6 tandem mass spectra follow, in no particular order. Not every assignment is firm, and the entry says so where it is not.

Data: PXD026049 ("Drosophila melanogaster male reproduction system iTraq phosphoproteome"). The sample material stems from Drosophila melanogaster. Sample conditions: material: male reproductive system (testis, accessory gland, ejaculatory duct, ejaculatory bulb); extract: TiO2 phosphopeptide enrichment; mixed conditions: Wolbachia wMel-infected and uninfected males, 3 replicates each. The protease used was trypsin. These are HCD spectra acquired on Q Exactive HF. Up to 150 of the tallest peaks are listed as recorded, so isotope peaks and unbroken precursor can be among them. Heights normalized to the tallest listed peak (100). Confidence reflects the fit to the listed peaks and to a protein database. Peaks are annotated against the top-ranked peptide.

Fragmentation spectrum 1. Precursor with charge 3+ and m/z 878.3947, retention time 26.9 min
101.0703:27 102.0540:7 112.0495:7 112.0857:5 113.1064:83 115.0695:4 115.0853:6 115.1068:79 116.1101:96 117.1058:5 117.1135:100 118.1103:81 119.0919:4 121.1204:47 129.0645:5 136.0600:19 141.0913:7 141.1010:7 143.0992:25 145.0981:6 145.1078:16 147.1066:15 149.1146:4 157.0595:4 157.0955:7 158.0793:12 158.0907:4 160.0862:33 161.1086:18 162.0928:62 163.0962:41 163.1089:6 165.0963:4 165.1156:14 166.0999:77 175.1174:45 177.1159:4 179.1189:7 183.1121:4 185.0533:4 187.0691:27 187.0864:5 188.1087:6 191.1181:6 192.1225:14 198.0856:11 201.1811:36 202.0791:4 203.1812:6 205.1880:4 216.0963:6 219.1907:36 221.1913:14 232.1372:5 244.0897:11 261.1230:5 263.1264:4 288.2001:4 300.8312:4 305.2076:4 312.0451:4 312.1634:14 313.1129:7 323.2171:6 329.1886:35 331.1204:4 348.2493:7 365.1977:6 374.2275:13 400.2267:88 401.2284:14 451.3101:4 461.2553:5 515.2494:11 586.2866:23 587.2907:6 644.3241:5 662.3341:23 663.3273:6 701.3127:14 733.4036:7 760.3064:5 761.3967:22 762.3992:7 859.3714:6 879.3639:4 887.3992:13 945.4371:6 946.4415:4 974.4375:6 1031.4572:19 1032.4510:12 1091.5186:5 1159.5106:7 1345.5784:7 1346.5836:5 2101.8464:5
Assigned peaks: 175.1174 (y1 +R) | 232.1372 (y2 +G) | 329.1886 (y3 +P) | 165.0963 (y3++) | 400.2267 (y4 +A) | 515.2494 (y5 +D) | 586.2866 (y6 +A) | 701.3127 (y7 +D) | 887.3992 (y9 +SV) | 974.4375 (y10 +S) | 1031.4572 (y11 +G) | 1159.5106 (y13 +GA) | 760.3064 (b4) | 859.3714 (b5 +V) | 1345.5784 (b10) | 158.0907 (y1-NH3) | 312.1634 (y3-NH3) | 461.2553 (b2-H3PO4) | 662.3341 (b4-H3PO4) | 761.3967 (b5-H3PO4) | 1091.5186 (b8-H3PO4) | 2101.8464 (b19-NH3) | 198.0856 (AGS-H2O internal) | 216.0963 (AGS internal) | 244.0897 (GEG internal) | 331.1204 (N(deam)SQ internal) | 101.0703 (immonium Q) | 102.0540 (immonium E) | 112.0857 (immonium R-NH3) | 305.2076 (intact tag) | 113.1064 (tag reporter) | 115.1068 (tag reporter) | 116.1101 (tag reporter) | 117.1058 (tag reporter) | 117.1135 (tag reporter) | 118.1103 (tag reporter) | 121.1204 (tag reporter) | 401.2284 (y4 M+1) | 587.2907 (y6 M+1) | 762.3992 (b5-H3PO4 M+1) | 1346.5836 (b10 M+1)
Proposed sequence: (itraq8)-S(ph)SSNVN(deam)SQVGEGAGSSVDADAPGR, probability 35%; alternatively (itraq8)-S(ph)SSNVNSQVGEGAGSSVDADAPGR with an M+1 precursor, probability 25%; alternatively (itraq8)-S(ph)SSNVNSQ(deam)VGEGAGSSVDADAPGR, probability 15%; alternatively (itraq8)-SSS(ph)NVNSQVGEGAGSSVDADAPGR with an M+1 precursor, probability 5%; alternatively anything else, probability 20%

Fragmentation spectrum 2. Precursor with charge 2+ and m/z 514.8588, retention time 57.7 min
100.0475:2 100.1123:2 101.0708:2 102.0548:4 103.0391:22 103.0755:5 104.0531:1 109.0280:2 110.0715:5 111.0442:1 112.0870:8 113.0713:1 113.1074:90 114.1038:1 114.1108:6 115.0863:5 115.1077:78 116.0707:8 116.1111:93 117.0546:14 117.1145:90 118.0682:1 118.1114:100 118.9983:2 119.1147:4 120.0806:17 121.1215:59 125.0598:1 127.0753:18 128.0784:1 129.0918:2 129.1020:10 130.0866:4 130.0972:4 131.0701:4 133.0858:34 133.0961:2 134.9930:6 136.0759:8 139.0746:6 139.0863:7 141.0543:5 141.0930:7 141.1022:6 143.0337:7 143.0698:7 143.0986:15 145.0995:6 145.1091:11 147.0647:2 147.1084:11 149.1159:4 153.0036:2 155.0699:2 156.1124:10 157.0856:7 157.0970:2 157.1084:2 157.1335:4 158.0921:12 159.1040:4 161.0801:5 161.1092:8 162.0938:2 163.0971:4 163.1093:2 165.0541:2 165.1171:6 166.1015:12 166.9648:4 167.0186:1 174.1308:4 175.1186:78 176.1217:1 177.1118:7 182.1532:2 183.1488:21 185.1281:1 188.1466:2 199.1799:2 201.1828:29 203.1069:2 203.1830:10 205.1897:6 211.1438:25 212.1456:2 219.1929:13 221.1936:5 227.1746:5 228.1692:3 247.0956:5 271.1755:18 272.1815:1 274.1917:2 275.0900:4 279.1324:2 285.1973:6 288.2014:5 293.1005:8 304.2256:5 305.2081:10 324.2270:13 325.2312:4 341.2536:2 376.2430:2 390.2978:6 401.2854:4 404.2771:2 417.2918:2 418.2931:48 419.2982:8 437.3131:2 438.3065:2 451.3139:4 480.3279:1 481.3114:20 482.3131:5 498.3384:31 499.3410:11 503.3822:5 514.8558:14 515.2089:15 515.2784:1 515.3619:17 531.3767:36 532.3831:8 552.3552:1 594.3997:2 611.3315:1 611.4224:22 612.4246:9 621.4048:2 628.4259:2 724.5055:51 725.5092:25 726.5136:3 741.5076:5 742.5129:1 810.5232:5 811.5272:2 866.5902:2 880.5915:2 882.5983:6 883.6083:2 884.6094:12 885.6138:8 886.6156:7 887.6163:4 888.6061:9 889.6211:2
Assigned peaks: no ion series assigned
Proposed sequence: not identified

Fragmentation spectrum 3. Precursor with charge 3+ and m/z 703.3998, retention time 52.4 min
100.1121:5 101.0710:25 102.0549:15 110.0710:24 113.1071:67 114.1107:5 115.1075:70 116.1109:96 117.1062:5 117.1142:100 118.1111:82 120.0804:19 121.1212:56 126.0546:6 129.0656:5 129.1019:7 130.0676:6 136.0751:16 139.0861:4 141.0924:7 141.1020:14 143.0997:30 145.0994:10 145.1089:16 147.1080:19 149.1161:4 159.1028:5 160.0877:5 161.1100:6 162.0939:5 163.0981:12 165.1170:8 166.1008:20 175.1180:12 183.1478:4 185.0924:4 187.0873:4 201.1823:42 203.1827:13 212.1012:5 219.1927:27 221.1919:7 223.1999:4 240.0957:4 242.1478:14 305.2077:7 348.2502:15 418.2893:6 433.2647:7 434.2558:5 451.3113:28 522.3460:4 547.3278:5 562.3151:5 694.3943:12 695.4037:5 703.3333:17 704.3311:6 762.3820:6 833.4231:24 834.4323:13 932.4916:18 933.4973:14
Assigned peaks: 451.3113 (y1 +K(itraq8)) | 694.3943 (y3 +N(deam)Q) | 433.2647 (b1 +(itraq8)-Q) | 762.3820 (b4 +EAE) | 833.4231 (b5 +A) | 932.4916 (b6 +V) | 101.0710 (immonium Q) | 102.0549 (immonium E) | 305.2077 (intact tag) | 113.1071 (tag reporter) | 114.1107 (tag reporter) | 115.1075 (tag reporter) | 116.1109 (tag reporter) | 117.1062 (tag reporter) | 117.1142 (tag reporter) | 118.1111 (tag reporter) | 121.1212 (tag reporter) | 695.4037 (y3 M+1) | 834.4323 (b5 M+1) | 933.4973 (b6 M+1)
Proposed sequence: (itraq8)-QEAEAVLQQLN(deam)QK(itraq8), probability 50%; alternatively (itraq8)-QEAEAVLQQLNQ(deam)K(itraq8), probability 35%; alternatively anything else, probability 15%

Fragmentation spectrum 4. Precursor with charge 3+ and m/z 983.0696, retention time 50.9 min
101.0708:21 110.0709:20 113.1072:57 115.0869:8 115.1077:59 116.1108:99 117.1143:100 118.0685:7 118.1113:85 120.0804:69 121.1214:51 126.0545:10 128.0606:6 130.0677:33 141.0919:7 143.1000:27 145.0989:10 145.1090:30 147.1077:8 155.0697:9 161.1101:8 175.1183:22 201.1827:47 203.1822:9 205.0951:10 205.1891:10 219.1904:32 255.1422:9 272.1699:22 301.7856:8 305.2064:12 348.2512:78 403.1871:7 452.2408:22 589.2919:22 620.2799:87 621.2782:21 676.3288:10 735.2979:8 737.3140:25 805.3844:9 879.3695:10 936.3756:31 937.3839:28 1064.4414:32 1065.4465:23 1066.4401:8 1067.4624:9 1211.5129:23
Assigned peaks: 175.1183 (y1 +R) | 272.1699 (y2 +P) | 620.2799 (y5 +SC(cam)T) | 735.2979 (y6 +N(deam)) | 879.3695 (y8 +GS) | 936.3756 (y9 +G) | 1064.4414 (y11 +GA) | 1211.5129 (y12 +F) | 452.2408 (b1 +(itraq8)-M(ox)) | 676.3288 (b3 +HS) | 805.3844 (b4 +E) | 403.1871 (b4++) | 255.1422 (y2-NH3) | 1067.4624 (b6-H2O) | 205.0951 (FG internal) | 110.0709 (immonium H) | 113.1072 (tag reporter) | 115.1077 (tag reporter) | 116.1108 (tag reporter) | 117.1143 (tag reporter) | 118.1113 (tag reporter) | 121.1214 (tag reporter) | 621.2782 (y5 M+1) | 937.3839 (y9 M+1) | 1065.4465 (y11 M+1)
Proposed sequence: (itraq8)-M(ox)HSEIS(ph)GC(cam)ADTFFGAGGSN(deam)SC(cam)TPR, probability 80%; alternatively anything else, probability 20%

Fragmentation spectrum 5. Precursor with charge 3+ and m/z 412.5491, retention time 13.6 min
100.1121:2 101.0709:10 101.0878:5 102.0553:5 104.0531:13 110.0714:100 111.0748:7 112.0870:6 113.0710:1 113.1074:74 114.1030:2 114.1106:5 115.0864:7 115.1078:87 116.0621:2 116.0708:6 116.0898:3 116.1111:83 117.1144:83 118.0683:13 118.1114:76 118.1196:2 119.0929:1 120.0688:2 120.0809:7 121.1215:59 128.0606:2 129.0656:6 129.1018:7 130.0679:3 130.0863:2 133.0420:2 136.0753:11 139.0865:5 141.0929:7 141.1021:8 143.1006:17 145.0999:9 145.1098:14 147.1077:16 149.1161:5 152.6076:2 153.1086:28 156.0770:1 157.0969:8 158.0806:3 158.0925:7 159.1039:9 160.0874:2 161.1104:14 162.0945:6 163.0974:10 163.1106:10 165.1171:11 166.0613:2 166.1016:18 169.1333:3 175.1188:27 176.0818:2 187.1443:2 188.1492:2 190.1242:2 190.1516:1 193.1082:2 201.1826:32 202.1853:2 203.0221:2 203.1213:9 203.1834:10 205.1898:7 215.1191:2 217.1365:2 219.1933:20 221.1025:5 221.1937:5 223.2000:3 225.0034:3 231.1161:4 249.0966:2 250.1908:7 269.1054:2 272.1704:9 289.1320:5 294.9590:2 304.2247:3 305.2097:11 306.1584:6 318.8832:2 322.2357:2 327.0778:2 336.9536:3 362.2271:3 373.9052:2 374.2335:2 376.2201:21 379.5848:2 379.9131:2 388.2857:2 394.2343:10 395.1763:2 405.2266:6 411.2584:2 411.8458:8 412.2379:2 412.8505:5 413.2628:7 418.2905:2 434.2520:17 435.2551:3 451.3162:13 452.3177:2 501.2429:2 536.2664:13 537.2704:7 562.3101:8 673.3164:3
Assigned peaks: 175.1188 (y1 +R) | 306.1584 (y2 +M) | 405.2266 (y3 +V) | 203.1213 (y3++) | 536.2664 (y4 +M) | 673.3164 (y5 +H) | 434.2520 (b1 +(itraq8)-E) | 562.3101 (b2 +Q) | 158.0925 (y1-NH3) | 289.1320 (y2-NH3) | 101.0709 (immonium Q) | 102.0553 (immonium E) | 104.0531 (immonium M) | 110.0714 (immonium H) | 112.0870 (immonium R-NH3) | 305.2097 (intact tag) | 113.1074 (tag reporter) | 114.1030 (tag reporter) | 114.1106 (tag reporter) | 115.1078 (tag reporter) | 116.1111 (tag reporter) | 117.1144 (tag reporter) | 118.1114 (tag reporter) | 118.1196 (tag reporter) | 121.1215 (tag reporter) | 111.0748 (immonium H M+1) | 435.2551 (b1 M+1) | 537.2704 (y4 M+1)
Proposed sequence: (itraq8)-EQHMVMR with an M+1 precursor, probability 99%
Elemental formula: C44[13C]7H87N16[15N]O14S2 | Intensity explained: 59%

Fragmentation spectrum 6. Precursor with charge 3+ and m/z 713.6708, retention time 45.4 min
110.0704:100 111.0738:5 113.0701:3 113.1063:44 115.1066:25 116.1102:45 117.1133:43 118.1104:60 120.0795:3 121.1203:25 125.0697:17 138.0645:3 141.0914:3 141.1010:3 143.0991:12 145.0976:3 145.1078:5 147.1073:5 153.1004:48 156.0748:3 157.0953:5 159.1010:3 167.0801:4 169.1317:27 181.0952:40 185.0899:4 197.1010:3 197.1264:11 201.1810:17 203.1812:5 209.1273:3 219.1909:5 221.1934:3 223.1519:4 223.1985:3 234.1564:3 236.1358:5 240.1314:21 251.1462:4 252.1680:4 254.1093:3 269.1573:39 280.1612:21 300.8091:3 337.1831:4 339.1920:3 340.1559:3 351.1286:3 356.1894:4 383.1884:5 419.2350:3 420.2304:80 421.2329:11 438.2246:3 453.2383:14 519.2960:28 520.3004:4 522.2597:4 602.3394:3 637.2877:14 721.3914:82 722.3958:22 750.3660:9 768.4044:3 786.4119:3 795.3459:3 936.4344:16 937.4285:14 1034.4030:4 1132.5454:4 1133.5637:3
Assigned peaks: no ion series assigned
Proposed sequence: no confident match